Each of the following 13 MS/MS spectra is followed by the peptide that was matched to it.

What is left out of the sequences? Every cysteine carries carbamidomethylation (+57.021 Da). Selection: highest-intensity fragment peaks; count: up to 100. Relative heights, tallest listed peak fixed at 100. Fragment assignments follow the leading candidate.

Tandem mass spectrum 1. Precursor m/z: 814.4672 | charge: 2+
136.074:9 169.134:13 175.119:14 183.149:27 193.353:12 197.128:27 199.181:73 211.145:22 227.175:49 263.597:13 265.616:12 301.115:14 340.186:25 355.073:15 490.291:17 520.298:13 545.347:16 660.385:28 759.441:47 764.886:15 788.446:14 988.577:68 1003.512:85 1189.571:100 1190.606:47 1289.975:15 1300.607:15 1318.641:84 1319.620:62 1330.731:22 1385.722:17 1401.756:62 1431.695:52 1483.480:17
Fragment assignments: 490.291 y4; 660.385 y6 +AV; 788.446 y7 +Q; 988.577 y9 +SL; 1330.731 y12 +NDL; 1401.756 y13 +A; 227.175 b2 +II; 199.181 a2; 301.115 internal AND
ID: IIANDLSLQAVETIK, probability 0.90
Molecular formula: C72H126N18O24
Cleavages seen: 6 of 14

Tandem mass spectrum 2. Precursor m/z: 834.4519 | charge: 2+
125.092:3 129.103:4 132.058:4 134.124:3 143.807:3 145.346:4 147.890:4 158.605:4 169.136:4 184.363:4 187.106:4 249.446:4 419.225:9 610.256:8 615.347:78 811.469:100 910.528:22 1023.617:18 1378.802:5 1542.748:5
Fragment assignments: 419.225 y4; 615.347 y6 +PV; 811.469 y8 +PV; 910.528 y9 +V; 1023.617 y10 +L; 129.103 y1-H2O; 187.106 internal VS
ID: SENNSLLVPVPVSANK, probability 0.90
Molecular formula: C72H122N20O25
Cleavages seen: 5 of 15

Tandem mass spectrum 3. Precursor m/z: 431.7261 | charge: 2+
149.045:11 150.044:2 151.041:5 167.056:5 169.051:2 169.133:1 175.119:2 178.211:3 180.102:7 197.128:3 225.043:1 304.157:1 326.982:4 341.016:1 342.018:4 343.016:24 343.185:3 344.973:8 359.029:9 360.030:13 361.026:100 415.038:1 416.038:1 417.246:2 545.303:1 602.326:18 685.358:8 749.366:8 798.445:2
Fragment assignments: 175.119 y1 +R; 304.157 y2 +E; 417.246 y3 +I; 545.303 y4 +Q; 602.326 y5 +G; 749.366 y6 +M(+15.99); 685.358 y6-CH4SO; 197.128 b2-CH4SO
ID: IM(+15.99)GQIER, probability 0.90
Molecular formula: C35H63N11O12S
Cleavages seen: 6 of 6

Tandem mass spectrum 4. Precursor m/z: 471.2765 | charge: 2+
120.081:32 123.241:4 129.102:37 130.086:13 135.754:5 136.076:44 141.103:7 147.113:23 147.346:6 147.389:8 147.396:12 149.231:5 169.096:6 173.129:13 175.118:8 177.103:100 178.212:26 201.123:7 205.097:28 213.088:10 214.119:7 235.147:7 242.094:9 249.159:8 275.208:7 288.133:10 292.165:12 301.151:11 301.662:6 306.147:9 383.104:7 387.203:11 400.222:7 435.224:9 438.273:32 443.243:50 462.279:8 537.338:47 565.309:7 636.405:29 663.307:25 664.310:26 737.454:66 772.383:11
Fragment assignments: 147.113 y1 +K; 275.208 y2 +K; 438.273 y3 +Y; 537.338 y4 +V; 636.405 y5 +V; 737.454 y6 +T; 205.097 b2 +GF; 306.147 b3 +T; 129.102 y1-H2O; 130.086 y1-NH3; 288.133 b3-H2O; 387.203 b4-H2O; 177.103 a2; 173.129 internal TV-CO; 201.123 internal TV; 292.165 internal YK; 120.081 F immonium; 136.076 Y immonium
ID: GFTVVYKK, probability 0.99
Molecular formula: C46H72N10O11
Cleavages seen: 6 of 7

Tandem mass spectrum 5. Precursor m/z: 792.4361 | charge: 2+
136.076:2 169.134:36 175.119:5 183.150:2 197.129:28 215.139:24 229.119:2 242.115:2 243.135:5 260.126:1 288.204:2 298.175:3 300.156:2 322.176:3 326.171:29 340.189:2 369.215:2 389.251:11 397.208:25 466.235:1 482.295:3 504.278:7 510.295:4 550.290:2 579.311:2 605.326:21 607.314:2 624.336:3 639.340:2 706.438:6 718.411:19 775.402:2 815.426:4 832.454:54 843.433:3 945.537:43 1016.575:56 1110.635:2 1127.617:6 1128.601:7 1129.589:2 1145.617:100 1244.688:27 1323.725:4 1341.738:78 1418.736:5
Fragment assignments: 175.119 y1 +R; 288.204 y2 +L; 389.251 y3 +T; 504.278 y4 +D; 605.326 y5 +T; 718.411 y6 +L; 832.454 y7 +N; 945.537 y8 +L; 1016.575 y9 +A; 1145.617 y10 +E; 1244.688 y11 +V; 1341.738 y12 +P; 243.135 b2 +EI; 340.189 b3 +P; 639.340 b6 +VEA; 815.426 y7-NH3; 1127.617 y10-H2O; 1128.601 y10-NH3; 1323.725 y12-H2O; 322.176 b3-H2O; 550.290 b5-H2O; 215.139 a2; 169.134 internal PV-CO; 197.129 internal PV; 229.119 internal VE; 300.156 internal VEA; 326.171 internal PVE; 397.208 internal PVEA; 510.295 internal PVEAL; 624.336 internal PVEALN
ID: EIPVEALNLTDTLR, probability 0.99
Molecular formula: C69H118N18O24
Cleavages seen: 12 of 13

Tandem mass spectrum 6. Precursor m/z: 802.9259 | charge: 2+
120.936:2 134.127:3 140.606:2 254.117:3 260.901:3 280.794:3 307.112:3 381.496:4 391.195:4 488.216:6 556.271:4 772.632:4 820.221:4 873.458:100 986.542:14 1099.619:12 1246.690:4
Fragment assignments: 873.458 y7; 986.542 y8 +L; 1099.619 y9 +L; 1246.690 y10 +F; 254.117 b3-H2O; 488.216 b5-H2O
ID: SPSSFLLPPQYNVR, probability 0.90
Molecular formula: C74H113N19O21
Cleavages seen: 4 of 13

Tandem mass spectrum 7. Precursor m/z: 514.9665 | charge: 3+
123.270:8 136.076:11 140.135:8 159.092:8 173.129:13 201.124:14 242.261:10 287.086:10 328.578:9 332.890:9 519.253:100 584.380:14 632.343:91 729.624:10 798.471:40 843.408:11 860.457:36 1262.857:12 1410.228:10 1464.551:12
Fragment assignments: 519.253 y4; 632.343 y5 +I; 860.457 y7 +DI; 584.380 b6; 798.471 b8 +VD; 843.408 y7-NH3
ID: GKLVSVVDIIDQTR, probability 0.90
Molecular formula: C67H119N19O22
Cleavages seen: 5 of 13

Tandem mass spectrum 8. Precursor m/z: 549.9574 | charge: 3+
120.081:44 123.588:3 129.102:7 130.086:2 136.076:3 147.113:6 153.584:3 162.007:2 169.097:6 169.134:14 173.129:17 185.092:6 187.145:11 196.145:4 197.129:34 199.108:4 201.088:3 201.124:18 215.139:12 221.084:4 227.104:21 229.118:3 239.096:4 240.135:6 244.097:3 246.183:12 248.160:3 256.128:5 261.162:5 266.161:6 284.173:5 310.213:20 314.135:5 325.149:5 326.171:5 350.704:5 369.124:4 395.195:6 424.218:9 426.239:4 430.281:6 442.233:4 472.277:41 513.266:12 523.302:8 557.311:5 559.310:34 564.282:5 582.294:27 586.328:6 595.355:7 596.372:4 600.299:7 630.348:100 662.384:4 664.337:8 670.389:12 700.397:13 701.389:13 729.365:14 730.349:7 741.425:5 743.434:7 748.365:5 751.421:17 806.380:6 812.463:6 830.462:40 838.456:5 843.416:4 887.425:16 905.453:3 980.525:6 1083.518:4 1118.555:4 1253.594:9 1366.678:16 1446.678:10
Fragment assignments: 147.113 y1 +K; 246.183 y2 +V; 472.277 y4 +PE; 559.310 y5 +S; 630.348 y6 +A; 743.434 y7 +I; 830.462 y8 +S; 185.092 b2 +SP; 256.128 b3 +A; 442.233 b5 +SV; 513.266 b6 +A; 600.299 b7 +S; 129.102 y1-H2O; 130.086 y1-NH3; 812.463 y8-H2O; 325.149 b4-H2O; 424.218 b5-H2O; 582.294 b7-H2O; 729.365 b8-H2O; 887.425 b10-H2O; 169.097 internal PA; 173.129 internal SI-CO; 199.108 internal PE-CO; 201.124 internal SI; 227.104 internal PE; 229.118 internal EV; 314.135 internal SPE; 326.171 internal PEV; 120.081 F immonium
ID: SPASVASFASIASPEVK, probability 0.99
Molecular formula: C73H118N18O25
Cleavages seen: 12 of 16

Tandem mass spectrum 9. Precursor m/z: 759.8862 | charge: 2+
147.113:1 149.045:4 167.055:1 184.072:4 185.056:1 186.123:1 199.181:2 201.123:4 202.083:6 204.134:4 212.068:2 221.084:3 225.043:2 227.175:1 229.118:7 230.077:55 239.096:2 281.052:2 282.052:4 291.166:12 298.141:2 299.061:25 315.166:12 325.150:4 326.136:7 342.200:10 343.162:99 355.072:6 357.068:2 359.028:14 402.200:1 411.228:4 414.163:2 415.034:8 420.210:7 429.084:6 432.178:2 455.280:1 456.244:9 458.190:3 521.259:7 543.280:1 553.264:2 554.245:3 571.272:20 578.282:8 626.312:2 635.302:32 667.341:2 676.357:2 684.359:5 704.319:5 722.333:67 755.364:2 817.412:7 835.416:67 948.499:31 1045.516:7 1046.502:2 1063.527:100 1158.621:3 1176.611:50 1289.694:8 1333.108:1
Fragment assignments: 147.113 y1 +K; 204.134 y2 +G; 291.166 y3 +S; 420.210 y4 +E; 521.259 y5 +T; 578.282 y6 +G; 635.302 y7 +G; 722.333 y8 +S; 835.416 y9 +L; 948.499 y10 +I; 1063.527 y11 +D; 1176.611 y12 +I; 1289.694 y13 +L; 230.077 b2 +ND; 343.162 b3 +L; 456.244 b4 +I; 571.272 b5 +D; 684.359 b6 +I; 186.123 y2-H2O; 402.200 y4-H2O; 704.319 y8-H2O; 817.412 y9-H2O; 1045.516 y11-H2O; 1046.502 y11-NH3; 212.068 b2-H2O; 325.150 b3-H2O; 326.136 b3-NH3; 553.264 b5-H2O; 554.245 b5-NH3; 202.083 a2; 315.166 a3; 543.280 a5; 199.181 internal LI-CO; 201.123 internal LS; 227.175 internal LI; 229.118 internal DL; 342.200 internal DLI
ID: NDLIDILSGGTESGK, probability 0.99
Molecular formula: C63H107N17O26
Cleavages seen: 13 of 14

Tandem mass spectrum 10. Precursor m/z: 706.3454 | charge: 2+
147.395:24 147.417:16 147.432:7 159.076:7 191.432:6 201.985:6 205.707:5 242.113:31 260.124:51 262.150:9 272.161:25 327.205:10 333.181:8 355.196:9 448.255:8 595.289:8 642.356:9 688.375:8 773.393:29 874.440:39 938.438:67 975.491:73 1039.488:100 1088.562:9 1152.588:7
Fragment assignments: 262.150 y2 +SR; 448.255 y4 +SV; 595.289 y5 +M(+15.99); 938.438 y8 +TNQ; 1039.488 y9 +T; 1152.588 y10 +L; 159.076 b2 +TG; 260.124 b3 +T; 773.393 y7-CH4SO; 874.440 y8-CH4SO; 975.491 y9-CH4SO; 242.113 b3-H2O; 355.196 b4-H2O; 272.161 internal GTL
ID: TGTLTTNQM(+15.99)SVSR, probability 0.99
Molecular formula: C55H98N18O23S
Cleavages seen: 7 of 12

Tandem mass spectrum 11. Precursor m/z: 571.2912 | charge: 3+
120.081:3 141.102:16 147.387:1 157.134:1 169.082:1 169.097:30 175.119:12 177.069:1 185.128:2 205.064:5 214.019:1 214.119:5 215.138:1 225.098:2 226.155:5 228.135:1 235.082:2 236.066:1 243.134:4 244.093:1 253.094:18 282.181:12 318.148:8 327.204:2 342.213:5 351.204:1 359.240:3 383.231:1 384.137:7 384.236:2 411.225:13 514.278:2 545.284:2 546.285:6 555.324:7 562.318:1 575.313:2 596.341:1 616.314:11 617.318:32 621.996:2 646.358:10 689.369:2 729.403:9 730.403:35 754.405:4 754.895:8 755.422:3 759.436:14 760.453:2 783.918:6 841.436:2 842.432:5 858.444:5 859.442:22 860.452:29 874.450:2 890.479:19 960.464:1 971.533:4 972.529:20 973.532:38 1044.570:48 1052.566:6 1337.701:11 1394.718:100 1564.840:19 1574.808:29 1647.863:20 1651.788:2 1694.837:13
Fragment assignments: 175.119 y1 +R; 1052.566 y8; 1337.701 y11 +GLD; 1394.718 y12 +G; 754.405 y13²⁺ +I; 1564.840 y14 +G; 205.064 b2 +M(+15.99)G; 318.148 b3 +I; 545.284 b6 +GGL; 177.069 a2; 228.135 internal GIG; 120.081 F immonium
ID: M(+15.99)GIGGLDREFNAIFR, probability 0.99
Molecular formula: C75H118N22O22S
Cleavages seen: 7 of 14

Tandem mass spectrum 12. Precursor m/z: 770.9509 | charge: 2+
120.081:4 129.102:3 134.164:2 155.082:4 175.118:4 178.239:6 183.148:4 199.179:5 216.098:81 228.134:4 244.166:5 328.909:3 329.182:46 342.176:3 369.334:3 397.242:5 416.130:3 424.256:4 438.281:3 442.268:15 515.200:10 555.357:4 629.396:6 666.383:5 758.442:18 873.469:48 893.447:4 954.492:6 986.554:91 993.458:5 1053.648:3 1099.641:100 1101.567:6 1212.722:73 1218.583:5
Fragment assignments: 175.118 y1 +R; 629.396 y5; 758.442 y6 +E; 873.469 y7 +D; 986.554 y8 +L; 1099.641 y9 +L; 1212.722 y10 +L; 216.098 b2 +TN; 329.182 b3 +I; 442.268 b4 +L; 424.256 b4-H2O; 228.134 internal NI
ID: TNILLLDEEVILR, probability 0.99
Molecular formula: C69H121N17O22
Cleavages seen: 8 of 12

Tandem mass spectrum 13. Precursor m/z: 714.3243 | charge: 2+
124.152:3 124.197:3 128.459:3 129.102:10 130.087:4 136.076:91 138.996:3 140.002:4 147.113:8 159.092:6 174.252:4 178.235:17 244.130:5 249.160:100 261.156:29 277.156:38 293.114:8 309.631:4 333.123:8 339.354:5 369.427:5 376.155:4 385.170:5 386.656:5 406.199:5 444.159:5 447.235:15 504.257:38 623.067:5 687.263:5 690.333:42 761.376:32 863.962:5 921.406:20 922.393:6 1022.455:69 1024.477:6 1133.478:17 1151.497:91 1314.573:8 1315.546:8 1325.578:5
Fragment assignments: 147.113 y1 +K; 261.156 y2 +N; 447.235 y3 +W; 504.257 y4 +G; 690.333 y5 +W; 761.376 y6 +A; 921.406 y7 +C; 1022.455 y8 +T; 1151.497 y9 +E; 1314.573 y10 +Y; 277.156 b2 +LY; 406.199 b3 +E; 129.102 y1-H2O; 130.087 y1-NH3; 244.130 y2-NH3; 1133.478 y9-H2O; 249.160 a2; 293.114 internal YE; 333.123 internal TCA; 136.076 Y immonium; 159.092 W immonium
ID: LYETCAWGWNK, probability 0.99
Molecular formula: C66H90N16O18S
Cleavages seen: 10 of 10

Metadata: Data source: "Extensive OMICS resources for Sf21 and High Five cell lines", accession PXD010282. Organisms in this study: Spodoptera frugiperda and Trichoplusia ni. Digest: trypsin. These are deconvoluted peaks, so an ion of higher charge, the precursor included, can appear at its 1+ m/z.